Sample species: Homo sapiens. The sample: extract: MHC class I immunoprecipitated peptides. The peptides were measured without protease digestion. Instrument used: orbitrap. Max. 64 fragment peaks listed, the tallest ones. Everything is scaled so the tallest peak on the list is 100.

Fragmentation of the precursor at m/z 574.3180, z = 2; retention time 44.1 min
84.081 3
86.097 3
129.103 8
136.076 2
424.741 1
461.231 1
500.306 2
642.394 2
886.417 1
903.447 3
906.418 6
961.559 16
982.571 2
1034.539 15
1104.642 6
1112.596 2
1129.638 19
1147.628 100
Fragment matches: 642.394: y6, 961.559: y8, 903.447: b8, 886.417: b8-NH3, 1147.628: p, 86.097: imm(L/I), 136.076: imm(Y)
Top hit: GEYRSGPRLI [high]
Modifications: none
Molecular formula: C50H82N16O15
Calculated monoisotopic mass: 1146.6146 Da
Cleavages seen: 3 of 9
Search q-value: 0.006
Source protein: Syntaxin-binding protein 1 (STXBP1, P61764)
Residues whose order the peaks leave open: G1-E2, Y3-R4, S5-R8